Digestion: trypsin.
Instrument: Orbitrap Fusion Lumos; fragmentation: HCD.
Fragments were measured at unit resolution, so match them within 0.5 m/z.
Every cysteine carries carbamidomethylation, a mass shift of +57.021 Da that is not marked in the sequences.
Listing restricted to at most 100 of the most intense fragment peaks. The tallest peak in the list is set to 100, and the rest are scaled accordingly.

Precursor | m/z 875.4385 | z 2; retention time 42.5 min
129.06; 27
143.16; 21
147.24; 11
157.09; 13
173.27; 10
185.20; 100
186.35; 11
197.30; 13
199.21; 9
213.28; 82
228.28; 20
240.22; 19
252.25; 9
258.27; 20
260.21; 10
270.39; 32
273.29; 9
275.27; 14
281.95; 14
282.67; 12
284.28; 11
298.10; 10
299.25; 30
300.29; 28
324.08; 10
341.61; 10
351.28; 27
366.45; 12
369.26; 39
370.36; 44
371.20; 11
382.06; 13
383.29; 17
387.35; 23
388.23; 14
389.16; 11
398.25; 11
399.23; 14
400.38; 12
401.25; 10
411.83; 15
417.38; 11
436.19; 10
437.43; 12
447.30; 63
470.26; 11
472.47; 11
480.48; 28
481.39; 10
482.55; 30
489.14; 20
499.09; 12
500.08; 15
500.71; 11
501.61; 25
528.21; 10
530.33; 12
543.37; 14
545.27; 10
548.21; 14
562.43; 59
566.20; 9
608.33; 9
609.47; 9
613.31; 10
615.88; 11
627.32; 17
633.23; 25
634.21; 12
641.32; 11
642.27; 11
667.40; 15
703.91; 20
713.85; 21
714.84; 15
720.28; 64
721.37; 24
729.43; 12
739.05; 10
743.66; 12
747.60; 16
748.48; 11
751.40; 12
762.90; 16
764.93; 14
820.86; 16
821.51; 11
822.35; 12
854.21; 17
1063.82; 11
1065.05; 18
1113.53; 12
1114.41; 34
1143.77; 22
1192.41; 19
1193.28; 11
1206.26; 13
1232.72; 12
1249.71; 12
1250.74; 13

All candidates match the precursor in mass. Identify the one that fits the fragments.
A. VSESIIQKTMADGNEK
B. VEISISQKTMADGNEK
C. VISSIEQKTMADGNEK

VISSIEQKTMADGNEK, choice C. Matched ions (b and y): 4 for A, 4 for B and 9 for C.

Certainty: 0.99
Ions assigned: 147.24 (y1), 447.30 (y4), 562.43 (y5), 633.23 (y6), 1250.74 (y11), 213.28 (b2), 300.29 (b3), 387.35 (b4), 258.27 (y2-H2O), 545.27 (y5-NH3), 369.26 (b4-H2O), 185.20 (a2), 472.47 (a5), 634.21 (y6 isotope)